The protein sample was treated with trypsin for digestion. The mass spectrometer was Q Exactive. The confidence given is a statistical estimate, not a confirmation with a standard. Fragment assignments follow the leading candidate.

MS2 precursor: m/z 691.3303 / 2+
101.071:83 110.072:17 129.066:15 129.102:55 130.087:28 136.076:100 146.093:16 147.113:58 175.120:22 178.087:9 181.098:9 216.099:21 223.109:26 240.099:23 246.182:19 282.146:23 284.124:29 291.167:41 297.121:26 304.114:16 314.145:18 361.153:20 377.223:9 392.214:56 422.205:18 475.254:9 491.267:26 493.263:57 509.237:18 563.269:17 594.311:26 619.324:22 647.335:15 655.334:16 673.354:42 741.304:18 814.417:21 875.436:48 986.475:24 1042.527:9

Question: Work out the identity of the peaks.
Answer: 147.113 [y(1)+ +K], 246.182 [y(2)+ +V], 377.223 [y(3)+ +M], 491.267 [y(4)+ +N], 619.324 [y(5)+ +Q], 875.436 [y(8)+ +GQA], 129.102 [y(1)-H2O+], 130.087 [y(1)-NH3+], 986.475 [y(9)-NH3+], 361.153 [b(3)-H2O+], 223.109 [a(2)+], 314.145 [internal QQG], 101.071 [imm(Q)], 136.076 [imm(Y)]

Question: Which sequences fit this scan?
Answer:
1. YSQQGQAQNMVK, probability 0.99

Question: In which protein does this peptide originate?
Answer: Nucleolar GTP-binding protein 2 (NCU04166, Q1K6P4), residues 585 to 596.

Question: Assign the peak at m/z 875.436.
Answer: The peak at m/z 875.436 is assigned to y(8)+, which represents the last 8 residues (GQAQNMVK), charge 1+.

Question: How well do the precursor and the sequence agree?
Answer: The calculated m/z is 691.3301, so the error is +0.3 ppm.